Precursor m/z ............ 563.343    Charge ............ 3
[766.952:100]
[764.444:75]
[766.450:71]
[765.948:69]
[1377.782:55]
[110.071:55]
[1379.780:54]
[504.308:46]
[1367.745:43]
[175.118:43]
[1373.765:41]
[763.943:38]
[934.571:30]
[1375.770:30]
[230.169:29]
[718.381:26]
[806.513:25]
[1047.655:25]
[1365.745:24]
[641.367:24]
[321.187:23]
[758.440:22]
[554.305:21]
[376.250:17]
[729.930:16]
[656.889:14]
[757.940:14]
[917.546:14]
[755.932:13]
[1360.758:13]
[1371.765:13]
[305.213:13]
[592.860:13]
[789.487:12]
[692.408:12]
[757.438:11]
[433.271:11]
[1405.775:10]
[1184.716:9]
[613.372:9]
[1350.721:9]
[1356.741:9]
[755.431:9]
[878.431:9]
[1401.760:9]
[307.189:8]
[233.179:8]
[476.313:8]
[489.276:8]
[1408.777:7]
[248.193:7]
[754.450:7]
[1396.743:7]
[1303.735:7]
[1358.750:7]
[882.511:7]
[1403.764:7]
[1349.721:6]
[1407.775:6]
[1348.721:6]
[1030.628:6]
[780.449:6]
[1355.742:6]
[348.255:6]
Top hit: unassigned
Measured neutral mass: 1687.007 Da

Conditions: Sample: Homo sapiens. Protease used: trypsin. MS2 spectra: HCD, acquired on Orbitrap Exploris 480.